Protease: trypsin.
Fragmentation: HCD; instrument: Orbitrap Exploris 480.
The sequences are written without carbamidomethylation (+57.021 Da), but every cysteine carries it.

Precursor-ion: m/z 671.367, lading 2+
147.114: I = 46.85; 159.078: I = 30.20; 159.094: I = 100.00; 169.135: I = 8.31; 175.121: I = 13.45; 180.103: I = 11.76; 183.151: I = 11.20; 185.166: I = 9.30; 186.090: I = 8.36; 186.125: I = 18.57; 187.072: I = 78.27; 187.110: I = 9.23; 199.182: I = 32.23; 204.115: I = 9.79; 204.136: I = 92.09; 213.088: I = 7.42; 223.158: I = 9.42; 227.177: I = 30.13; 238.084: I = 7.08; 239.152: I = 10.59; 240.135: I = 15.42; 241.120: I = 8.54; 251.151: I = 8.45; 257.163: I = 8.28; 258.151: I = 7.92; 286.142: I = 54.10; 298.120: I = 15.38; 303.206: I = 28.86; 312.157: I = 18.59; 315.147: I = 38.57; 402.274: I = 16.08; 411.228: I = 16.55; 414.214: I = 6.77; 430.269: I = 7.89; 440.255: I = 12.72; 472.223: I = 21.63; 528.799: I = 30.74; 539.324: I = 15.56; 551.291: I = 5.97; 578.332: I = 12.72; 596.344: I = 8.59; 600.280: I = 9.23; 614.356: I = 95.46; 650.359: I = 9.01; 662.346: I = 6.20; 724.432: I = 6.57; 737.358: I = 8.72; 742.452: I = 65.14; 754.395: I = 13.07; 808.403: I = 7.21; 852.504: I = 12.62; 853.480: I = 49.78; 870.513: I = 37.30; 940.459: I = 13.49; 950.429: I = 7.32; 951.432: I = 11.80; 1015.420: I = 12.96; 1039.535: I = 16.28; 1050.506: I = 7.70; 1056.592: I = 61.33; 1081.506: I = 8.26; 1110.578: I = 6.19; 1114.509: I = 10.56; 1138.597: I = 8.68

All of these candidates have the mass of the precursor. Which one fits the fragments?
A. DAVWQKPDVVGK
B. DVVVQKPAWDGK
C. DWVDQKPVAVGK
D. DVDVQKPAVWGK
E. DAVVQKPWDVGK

Chosen: A (DAVWQKPDVVGK). Count the b and y ions that match: 17 for A, 3 for B, 5 for C, 3 for D and 10 for E.

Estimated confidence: 99%
Annotation:
m/z 147.114: y1+
m/z 159.078: a2+
m/z 159.094: immonium W
m/z 186.125: y2-H2O+
m/z 187.072: b2+
m/z 187.110: y2-NH3+
m/z 204.136: y2+
m/z 213.088: internal PD
m/z 257.163: internal QK
m/z 286.142: b3+
m/z 303.206: y3+
m/z 312.157: internal PDV
m/z 315.147: internal WQ
m/z 402.274: y4+
m/z 411.228: internal PDVV
m/z 414.214: internal VWQ
m/z 440.255: internal KPDV
m/z 472.223: b4+
m/z 528.799: y9++
m/z 578.332: y10++
m/z 596.344: y6-H2O+
m/z 600.280: b5+
m/z 614.356: y6+
m/z 742.452: y7+
m/z 808.403: b7-NH3+
m/z 852.504: y8-H2O+
m/z 853.480: y8-NH3+
m/z 870.513: y8+
m/z 940.459: b8+
m/z 1039.535: b9+
m/z 1056.592: y9+
m/z 1138.597: b10+